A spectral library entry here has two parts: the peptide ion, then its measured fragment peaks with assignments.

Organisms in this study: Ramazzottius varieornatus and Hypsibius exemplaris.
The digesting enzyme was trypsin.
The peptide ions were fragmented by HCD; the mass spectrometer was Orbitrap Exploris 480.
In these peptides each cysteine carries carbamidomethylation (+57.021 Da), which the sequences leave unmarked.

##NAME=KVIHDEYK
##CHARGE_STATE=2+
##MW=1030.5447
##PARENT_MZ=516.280
m/z, rel_int, annotation
110.071, 16, imm H
119.839, 3, 
129.102, 100, y1-18
130.086, 34, y1-17
136.075, 7, imm Y
140.070, 8, 
147.113, 48, y1
183.149, 16, 
185.092, 9, 
197.166, 7, 
203.103, 11, 
210.344, 3, 
211.144, 5, b2-17
213.088, 6, 
224.403, 3, 
228.170, 8, b2
251.149, 4, IH internal
253.093, 10, HD internal
267.108, 4, 
269.129, 4, 
288.661, 4, b5-17^2+
292.166, 4, y2-18
310.177, 27, y2
314.134, 7, 
314.678, 5, 
341.254, 5, b3
361.245, 5, 
361.695, 5, b6^2+
378.218, 3, 
382.134, 8, HDE internal
400.721, 7, 
402.698, 6, y6^2+
421.209, 7, y3-18
439.217, 7, y3
451.243, 5, 
452.234, 4, y7^2+
485.155, 4, 
490.288, 5, 
491.295, 5, 
494.243, 3, 
495.227, 13, 
497.754, 7, 
506.761, 26, 
522.226, 5, 
523.233, 5, 
524.701, 3, 
541.250, 3, 
545.199, 6, HDEY internal
554.250, 17, y4
593.339, 7, b5
594.290, 3, 
617.857, 4, 
627.348, 8, 
628.353, 8, 
652.277, 4, 
654.327, 3, 
658.286, 6, 
673.299, 4, y5-18
691.304, 34, y5
699.394, 11, 
722.382, 10, b6
735.308, 6, 
753.326, 7, 
757.343, 3, 
771.342, 4, 
782.419, 4, 
786.376, 4, y6-18
799.443, 6, 
800.436, 12, 
804.389, 61, y6
848.409, 4, 
866.424, 6, 
885.444, 11, b7
903.457, 33, y7
$$$$
Assignment confidence: 0.99

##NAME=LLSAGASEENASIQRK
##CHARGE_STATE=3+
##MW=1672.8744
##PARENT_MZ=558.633
m/z, rel_int, annotation
150.595, 4, 
159.076, 10, SA internal
169.134, 10, 
173.128, 10, 
175.119, 6, 
197.129, 5, 
198.089, 7, SAG-18 internal
199.181, 100, a2
213.089, 5, 
216.098, 30, SAG internal
227.176, 27, b2
244.092, 8, EN internal
244.168, 5, 
259.140, 7, 
287.135, 10, SAGA internal
296.194, 6, b3-18
303.215, 9, y2
314.208, 6, b3
315.161, 5, 
330.188, 7, 
380.214, 9, 
429.076, 5, 
431.274, 12, y3
464.757, 6, 
465.774, 6, 
474.176, 4, 
541.273, 8, 
544.358, 10, y4
579.629, 7, 
581.298, 18, y10^2+
611.309, 7, 
611.652, 5, 
611.977, 8, 
631.389, 21, y5
645.325, 47, y12^2+
672.332, 8, y13-17^2+
680.849, 20, y13^2+
702.429, 11, y6
706.855, 6, 
715.363, 9, y14-18^2+
715.854, 9, y14-17^2+
724.361, 67, y14^2+
729.846, 6, 
780.905, 8, y15^2+
785.427, 8, 
786.428, 9, 
816.469, 20, y7
945.509, 27, y8
1074.552, 13, y9
1106.664, 6, 
1125.955, 6, 
1144.582, 6, 
1161.589, 29, y10
1163.604, 6, 
1289.645, 10, y12
$$$$
Assignment confidence: 0.99

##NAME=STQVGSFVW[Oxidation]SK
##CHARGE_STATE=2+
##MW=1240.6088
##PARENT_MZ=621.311
m/z, rel_int, annotation
129.066, 10, 
129.102, 8, y1-18
133.061, 9, 
143.082, 8, 
147.113, 7, y1
161.093, 15, a2
171.076, 28, b2-18
175.086, 9, 
183.113, 8, 
188.104, 5, 
189.087, 12, b2
200.139, 10, 
230.115, 7, TQ internal
234.144, 17, y2
239.610, 5, 
243.109, 7, 
299.136, 29, b3-18
317.145, 18, b3
418.209, 10, y3-18
436.219, 38, y3
476.928, 5, 
518.266, 15, y4-17
535.287, 14, y4
593.268, 7, 
682.356, 8, y5
769.378, 10, 
779.675, 6, 
808.394, 11, y7-18
826.411, 100, y7
925.485, 56, y8
1036.513, 14, y9-17
1053.531, 9, y9
$$$$
Assignment confidence: 0.90

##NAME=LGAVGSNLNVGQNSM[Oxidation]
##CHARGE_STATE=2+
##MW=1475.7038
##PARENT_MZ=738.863
m/z, rel_int, annotation
166.054, 87, y1
171.113, 43, b2
183.112, 12, 
183.151, 14, 
189.086, 28, y2-64
197.129, 20, 
202.083, 20, SN internal
212.590, 11, 
217.179, 12, 
228.134, 14, NL internal
230.076, 26, 
235.075, 19, y2-18
242.150, 85, b3
253.086, 100, y2
258.148, 13, 
300.131, 14, GQN internal
313.223, 41, 
320.164, 27, 
321.162, 14, 
349.117, 29, y3-18
350.101, 34, y3-17
367.130, 42, y3
477.176, 15, y4-18
534.196, 16, y5-18
535.183, 46, y5-17
552.209, 41, y5
582.289, 15, b7-17
585.299, 17, 
599.314, 18, b7
617.338, 14, 
634.249, 21, y6-17
651.274, 20, y6
675.305, 18, 
695.367, 17, b8-17
708.397, 24, 
712.402, 19, b8
721.313, 14, 
734.962, 12, 
748.294, 16, y7-17
765.331, 14, y7
809.419, 23, b9-17
826.453, 20, b9
836.448, 15, 
908.505, 20, 
925.514, 22, b10
1042.516, 17, 
1043.530, 30, 
1046.577, 52, 
1247.673, 13, 
$$$$
Assignment confidence: 0.99